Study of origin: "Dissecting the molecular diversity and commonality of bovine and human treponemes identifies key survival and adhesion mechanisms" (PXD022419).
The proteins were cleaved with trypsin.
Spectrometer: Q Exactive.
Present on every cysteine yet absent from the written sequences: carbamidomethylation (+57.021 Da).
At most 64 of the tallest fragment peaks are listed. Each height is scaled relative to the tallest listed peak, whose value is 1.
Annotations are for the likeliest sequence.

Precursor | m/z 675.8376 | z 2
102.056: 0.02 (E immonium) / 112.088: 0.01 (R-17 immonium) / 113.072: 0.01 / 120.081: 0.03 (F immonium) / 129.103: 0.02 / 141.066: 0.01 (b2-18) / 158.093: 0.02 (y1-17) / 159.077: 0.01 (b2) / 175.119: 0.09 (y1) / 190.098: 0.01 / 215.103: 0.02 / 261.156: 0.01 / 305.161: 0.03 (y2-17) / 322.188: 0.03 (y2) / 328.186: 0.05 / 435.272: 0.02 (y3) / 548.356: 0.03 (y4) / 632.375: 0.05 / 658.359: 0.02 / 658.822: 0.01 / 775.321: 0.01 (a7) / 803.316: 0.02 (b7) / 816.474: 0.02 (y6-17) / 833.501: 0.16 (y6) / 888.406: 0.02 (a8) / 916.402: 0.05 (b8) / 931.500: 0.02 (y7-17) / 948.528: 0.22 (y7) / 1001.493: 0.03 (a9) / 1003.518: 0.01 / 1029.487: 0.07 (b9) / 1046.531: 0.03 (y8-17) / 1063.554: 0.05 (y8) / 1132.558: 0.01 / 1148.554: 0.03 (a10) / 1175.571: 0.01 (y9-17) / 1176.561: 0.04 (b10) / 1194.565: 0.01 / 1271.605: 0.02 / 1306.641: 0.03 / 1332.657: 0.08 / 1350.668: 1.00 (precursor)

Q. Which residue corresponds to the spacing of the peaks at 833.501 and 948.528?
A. The spacing comes out at 115.027. That corresponds to aspartate (D), residue mass 115.027.

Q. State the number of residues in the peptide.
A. Number of residues: 11.

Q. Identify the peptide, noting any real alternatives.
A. GTEDDRELIFR
Estimated confidence: 99%
Alternatives: none

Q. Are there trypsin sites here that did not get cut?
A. Missed cleavages: 1; C-terminal to R6.